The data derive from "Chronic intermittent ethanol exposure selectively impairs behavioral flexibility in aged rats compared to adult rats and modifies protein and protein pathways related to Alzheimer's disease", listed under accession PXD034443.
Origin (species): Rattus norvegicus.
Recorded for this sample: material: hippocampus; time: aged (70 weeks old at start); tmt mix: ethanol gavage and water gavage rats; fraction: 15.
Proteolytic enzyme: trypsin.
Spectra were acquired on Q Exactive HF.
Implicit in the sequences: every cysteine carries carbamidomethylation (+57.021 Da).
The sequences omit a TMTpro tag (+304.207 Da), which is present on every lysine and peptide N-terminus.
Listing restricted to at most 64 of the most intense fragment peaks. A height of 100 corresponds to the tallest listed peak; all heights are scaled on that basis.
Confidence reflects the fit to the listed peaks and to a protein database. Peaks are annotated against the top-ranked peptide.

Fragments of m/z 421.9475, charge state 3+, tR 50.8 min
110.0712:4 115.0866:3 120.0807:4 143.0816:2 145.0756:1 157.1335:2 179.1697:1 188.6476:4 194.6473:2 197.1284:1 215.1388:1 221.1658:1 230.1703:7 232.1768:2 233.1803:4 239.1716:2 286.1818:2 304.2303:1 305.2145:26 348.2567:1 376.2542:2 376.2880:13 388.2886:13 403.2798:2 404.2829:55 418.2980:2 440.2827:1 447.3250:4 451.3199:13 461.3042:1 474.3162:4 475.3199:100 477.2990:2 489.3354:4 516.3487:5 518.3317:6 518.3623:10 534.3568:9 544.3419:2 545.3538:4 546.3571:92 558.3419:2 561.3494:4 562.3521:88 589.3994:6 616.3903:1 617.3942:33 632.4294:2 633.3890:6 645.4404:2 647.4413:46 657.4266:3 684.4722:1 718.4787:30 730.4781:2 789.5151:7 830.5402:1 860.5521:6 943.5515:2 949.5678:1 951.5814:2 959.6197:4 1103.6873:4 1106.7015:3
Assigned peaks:
  451.3199 y1 +K
  534.3568 y2 +T(-18.01)
  647.4413 y3 +I
  718.4787 y4 +A
  789.5151 y5 +A
  860.5521 y6 +A
  404.2829 b1 +V
  475.3199 b2 +A
  546.3571 b3 +A
  617.3942 b4 +A
  730.4781 b5 +I
  516.3487 y2-H2O
  376.2880 a1
  447.3250 a2
  518.3623 a3
  589.3994 a4
  115.0866 internal AA-CO
  143.0816 internal AA
  197.1284 internal IT(-18.01)
  305.2145 tag ion
Best candidate: VAAAIT(-18.01)K
Posterior probability: 45%
Alternative assignments: VAAALT(-18.01)K (45%)